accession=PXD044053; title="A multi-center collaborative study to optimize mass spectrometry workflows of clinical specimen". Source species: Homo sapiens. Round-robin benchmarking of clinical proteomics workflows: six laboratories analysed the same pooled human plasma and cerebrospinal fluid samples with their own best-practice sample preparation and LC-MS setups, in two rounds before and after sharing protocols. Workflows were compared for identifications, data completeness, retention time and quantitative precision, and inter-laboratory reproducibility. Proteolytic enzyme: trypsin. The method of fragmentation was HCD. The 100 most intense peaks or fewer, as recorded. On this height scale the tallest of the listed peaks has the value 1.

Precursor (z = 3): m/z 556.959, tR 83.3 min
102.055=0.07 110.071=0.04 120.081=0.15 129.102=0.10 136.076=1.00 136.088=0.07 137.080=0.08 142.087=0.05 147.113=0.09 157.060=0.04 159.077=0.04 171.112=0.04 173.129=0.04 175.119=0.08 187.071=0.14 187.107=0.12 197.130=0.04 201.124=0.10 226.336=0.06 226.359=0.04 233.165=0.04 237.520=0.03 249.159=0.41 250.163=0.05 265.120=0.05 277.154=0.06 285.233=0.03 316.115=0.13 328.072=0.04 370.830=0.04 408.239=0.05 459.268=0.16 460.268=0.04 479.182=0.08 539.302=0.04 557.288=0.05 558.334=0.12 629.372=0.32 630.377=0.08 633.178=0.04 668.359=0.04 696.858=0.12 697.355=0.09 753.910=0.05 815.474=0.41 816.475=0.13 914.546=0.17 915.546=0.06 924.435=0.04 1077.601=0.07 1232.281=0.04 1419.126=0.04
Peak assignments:
m/z 175.119: y1
m/z 459.268: y4
m/z 629.372: y6
m/z 815.474: y7
m/z 408.239: y7++
m/z 914.546: y8
m/z 1077.601: y9
m/z 539.302: y9++
m/z 696.858: y12++
m/z 277.154: b2
m/z 249.159: a2
m/z 159.077: internal-GE-CO
m/z 171.112: internal-LG
m/z 187.071: internal-GE
m/z 316.115: internal-GEE
m/z 102.055: Imm-E
m/z 136.076: Imm-Y
m/z 137.080: Imm-Y 13C
m/z 250.163: a2 13C
m/z 460.268: y4 13C
m/z 630.377: y6 13C
m/z 697.355: y12++ 13C
m/z 816.475: y7 13C
m/z 915.546: y8 13C
First choice: YLGEEYVK(+58.01)AVGNLR (confidence 0.75)